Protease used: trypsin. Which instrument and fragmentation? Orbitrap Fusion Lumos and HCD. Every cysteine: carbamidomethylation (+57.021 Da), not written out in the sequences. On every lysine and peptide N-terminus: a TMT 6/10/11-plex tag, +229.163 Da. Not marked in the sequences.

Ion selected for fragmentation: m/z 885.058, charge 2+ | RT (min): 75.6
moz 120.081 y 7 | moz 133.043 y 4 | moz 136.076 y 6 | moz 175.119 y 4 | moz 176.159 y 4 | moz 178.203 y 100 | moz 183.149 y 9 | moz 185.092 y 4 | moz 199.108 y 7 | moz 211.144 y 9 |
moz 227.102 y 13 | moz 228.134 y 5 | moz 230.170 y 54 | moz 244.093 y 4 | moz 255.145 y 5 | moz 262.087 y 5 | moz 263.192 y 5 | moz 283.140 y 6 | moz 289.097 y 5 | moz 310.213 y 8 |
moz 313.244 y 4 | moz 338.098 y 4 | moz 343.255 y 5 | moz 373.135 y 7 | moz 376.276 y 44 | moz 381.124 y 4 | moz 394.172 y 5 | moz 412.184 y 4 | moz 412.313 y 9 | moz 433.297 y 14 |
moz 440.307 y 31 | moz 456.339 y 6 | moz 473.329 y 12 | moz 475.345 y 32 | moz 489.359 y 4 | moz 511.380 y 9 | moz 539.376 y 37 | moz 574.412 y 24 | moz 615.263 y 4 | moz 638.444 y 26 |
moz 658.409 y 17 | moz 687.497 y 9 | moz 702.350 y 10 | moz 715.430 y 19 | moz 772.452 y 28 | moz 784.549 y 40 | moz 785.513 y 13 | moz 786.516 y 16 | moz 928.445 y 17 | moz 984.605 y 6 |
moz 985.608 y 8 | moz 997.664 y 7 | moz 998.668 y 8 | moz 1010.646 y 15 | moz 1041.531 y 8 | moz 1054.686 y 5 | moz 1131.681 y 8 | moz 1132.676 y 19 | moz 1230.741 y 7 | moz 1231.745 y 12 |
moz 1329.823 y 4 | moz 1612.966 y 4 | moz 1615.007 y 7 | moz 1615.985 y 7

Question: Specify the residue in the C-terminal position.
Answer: That is lysine (K).

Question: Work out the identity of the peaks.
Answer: y1 at 376.276, y2 at 433.297, y5 at 658.409, y6 at 715.430, y7 at 772.452, y9 at 984.605, y10 at 1131.681, y11 at 1230.741, b2 at 440.307, b3 at 539.376, b4 at 638.444, b5 at 785.513, b7 at 997.664, b8 at 1054.686, a2 at 412.313, a3 at 511.380, int(LGG) at 228.134, int(GPGA) at 283.140, imm(F) at 120.081, cleaved tag at 230.170, b7 M+1 at 998.668

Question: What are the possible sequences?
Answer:
1. PLVVFVLGGPGAGK (0.99)

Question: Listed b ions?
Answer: b2, b3, b4, b5, b7 and b8.